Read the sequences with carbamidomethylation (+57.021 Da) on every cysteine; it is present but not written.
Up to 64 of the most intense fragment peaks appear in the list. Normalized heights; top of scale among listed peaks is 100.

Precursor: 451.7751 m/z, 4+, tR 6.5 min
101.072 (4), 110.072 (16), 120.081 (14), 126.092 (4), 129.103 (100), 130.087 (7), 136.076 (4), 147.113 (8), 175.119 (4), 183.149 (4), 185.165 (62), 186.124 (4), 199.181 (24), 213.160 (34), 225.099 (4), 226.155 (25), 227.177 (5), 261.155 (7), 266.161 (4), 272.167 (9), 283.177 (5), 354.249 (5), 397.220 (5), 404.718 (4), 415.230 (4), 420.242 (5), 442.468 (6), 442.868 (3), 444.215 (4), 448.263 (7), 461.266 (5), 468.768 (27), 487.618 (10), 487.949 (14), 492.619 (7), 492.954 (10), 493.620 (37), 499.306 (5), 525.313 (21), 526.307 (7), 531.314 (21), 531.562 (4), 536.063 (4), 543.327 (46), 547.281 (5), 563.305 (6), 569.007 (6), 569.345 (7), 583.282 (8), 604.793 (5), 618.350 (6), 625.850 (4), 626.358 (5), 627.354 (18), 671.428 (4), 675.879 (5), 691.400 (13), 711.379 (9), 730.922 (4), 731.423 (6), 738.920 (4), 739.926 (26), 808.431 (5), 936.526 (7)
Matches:
1) VLLPKKTESHKPGKNK (confidence 0.99)
Mods: none; Elemental formula: C81H142N24O22; Calculated mass: 1803.0731 Da; Precursor error: -1.0 ppm; Share of listed intensity explained: 70%; Backbone bonds with an ion: 11 of 15; Organism: Homo sapiens; Observed mass: 1803.071 Da; Residues whose order the peaks leave open: T7-E8, S9-H10, P12-K14
Annotated peaks:
110.072  immonium H
129.103  y1-H2O
130.087  y1-NH3
147.113  y1
185.165  a2
186.124  internal-GK
199.181  internal-LL-CO
213.160  b2
225.099  internal-SH
226.155  internal-PK
227.177  internal-LL
261.155  y2
266.161  internal-HK
272.167  y5²⁺
283.177  internal-KPG
354.249  internal-PKK
397.220  internal-PGKN
448.263  y8²⁺
461.266  y12³⁺
493.620  y13³⁺
531.314  y14³⁺
543.327  y5
563.305  y10²⁺
569.007  y15³⁺
569.345  y15³⁺+i
618.350  y11-H2O²⁺
627.354  y11²⁺
671.428  y6
691.400  y12²⁺
730.922  y13-H2O²⁺
731.423  y13-H2O²⁺+i
739.926  y13²⁺

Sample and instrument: Source organism: Homo sapiens. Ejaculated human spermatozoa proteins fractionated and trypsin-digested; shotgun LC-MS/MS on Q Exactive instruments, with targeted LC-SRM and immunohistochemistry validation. Recorded for this sample: material: ejaculated spermatozoa. Fragmentation | HCD.